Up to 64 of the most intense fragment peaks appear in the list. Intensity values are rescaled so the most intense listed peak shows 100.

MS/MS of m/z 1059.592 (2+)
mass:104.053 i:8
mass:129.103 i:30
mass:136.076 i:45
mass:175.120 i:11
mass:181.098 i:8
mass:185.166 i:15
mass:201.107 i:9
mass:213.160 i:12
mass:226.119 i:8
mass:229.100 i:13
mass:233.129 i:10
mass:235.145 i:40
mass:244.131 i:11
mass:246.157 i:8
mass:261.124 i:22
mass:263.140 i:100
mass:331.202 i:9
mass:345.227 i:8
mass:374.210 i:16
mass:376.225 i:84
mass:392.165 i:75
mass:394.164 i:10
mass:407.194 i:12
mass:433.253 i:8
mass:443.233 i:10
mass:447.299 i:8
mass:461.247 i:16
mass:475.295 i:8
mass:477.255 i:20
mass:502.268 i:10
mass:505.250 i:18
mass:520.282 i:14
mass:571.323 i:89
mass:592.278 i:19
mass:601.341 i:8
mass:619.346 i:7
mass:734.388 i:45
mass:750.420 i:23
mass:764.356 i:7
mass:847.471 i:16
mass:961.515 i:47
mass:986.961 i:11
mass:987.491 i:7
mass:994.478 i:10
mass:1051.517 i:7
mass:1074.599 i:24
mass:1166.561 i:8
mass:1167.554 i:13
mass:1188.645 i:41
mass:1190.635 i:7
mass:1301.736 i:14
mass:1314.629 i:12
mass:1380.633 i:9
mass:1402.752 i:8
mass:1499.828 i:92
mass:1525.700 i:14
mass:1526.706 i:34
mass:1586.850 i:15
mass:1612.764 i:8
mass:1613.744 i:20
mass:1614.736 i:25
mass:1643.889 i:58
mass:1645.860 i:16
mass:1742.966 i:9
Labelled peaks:
- 175.120: y1
- 246.157: y2
- 345.227: y3
- 571.323: y5
- 734.388: y6
- 847.471: y7
- 961.515: y8
- 1074.599: y9
- 1188.645: y10
- 1301.736: y11
- 1499.828: y13
- 750.420: y13++
- 1586.850: y14
- 1643.889: y15
- 1742.966: y16
- 263.140: b2
- 376.225: b3
- 475.295: b4
- 619.346: b6
- 601.341: b6-H2O
- 235.145: a2
- 447.299: a4
- 185.166: internal-VL-CO
- 213.160: internal-VL
- 226.119: internal-VGS-H2O
- 233.129: internal-YP-CO
- 244.131: internal-VGS
- 261.124: internal-YP
- 374.210: internal-LYP
- 136.076: Y immonium
Putative peptide: YVLVGSPTLNINLYPEVAR
Confidence: 0.99
PTMs: none
Chemical formula: C98H156N24O28
Monoisotopic mass: 2117.1521 Da
Matched intensity: 64%
Bonds covered: 15 of 18
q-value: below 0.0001
Order taken from the database: Y1-V2, P7-T8, P15-E16

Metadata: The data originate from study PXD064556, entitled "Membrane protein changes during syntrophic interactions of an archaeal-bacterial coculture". The study covers Nitratidesulfovibrio vulgaris str. Hildenborough and Methanococcus maripaludis S2. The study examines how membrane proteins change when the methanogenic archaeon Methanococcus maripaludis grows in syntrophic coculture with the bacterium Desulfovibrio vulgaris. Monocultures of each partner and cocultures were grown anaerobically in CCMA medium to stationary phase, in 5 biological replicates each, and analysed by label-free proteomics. Sample conditions: material: whole cells; medium: CCMA medium, anaerobic, 37 °C; time: stationary phase. Peptides were produced with trypsin as the protease. Acquisition: HCD on Orbitrap Exploris 480.